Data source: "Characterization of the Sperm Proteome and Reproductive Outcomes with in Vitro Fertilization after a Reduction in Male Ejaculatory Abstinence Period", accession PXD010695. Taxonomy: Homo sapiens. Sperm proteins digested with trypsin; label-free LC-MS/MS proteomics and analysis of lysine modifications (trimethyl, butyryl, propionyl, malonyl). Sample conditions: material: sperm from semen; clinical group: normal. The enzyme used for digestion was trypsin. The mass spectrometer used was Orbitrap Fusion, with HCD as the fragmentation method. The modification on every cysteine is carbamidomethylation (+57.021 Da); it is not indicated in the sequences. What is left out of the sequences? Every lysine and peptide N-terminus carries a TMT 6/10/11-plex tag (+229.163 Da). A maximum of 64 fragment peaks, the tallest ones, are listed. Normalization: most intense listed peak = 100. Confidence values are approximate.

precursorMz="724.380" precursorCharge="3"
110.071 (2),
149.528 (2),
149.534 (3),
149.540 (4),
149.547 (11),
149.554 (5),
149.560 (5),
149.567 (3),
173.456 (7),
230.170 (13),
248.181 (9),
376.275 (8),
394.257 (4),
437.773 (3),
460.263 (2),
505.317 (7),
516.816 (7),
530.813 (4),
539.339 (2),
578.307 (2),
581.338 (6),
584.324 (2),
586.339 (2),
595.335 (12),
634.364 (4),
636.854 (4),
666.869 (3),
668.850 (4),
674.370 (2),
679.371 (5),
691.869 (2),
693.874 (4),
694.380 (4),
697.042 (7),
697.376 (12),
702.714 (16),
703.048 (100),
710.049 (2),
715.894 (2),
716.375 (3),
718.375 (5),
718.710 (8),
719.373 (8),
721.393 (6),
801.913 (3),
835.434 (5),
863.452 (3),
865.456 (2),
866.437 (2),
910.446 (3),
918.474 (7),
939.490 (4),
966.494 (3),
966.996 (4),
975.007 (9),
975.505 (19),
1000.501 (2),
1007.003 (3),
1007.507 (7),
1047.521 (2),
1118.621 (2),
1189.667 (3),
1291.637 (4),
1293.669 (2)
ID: AKESWEM(ox)NSEEK, high
PTMs: oxidation on M7; Calculated monoisotopic mass: 2170.1185 Da; Cleavages seen: 9 of 11; Protein: Peptidyl-prolyl cis-trans isomerase FKBP4 (FKBP4, Q02790); Position in protein: 255-266; Protein's organism: Homo sapiens
Fragment ions:
| m/z | ion |
|---|---|
| 376.28 | y1 |
| 505.32 | y2 |
| 634.36 | y3 |
| 721.39 | y4 |
| 835.43 | y5 |
| 394.26 | b3(2+) |
| 437.77 | b4(2+) |
| 530.81 | b5(2+) |
| 1189.67 | b6 |
| 595.34 | b6(2+) |
| 668.85 | b7(2+) |
| 918.47 | y6-CH4SO |
| 1047.52 | y7-CH4SO |
| 703.05 | precursor-CH4SO(3+) |
| 718.38 | precursor-H2O(3+) |
| 718.71 | precursor-NH3(3+) |
| 230.17 | tag ion |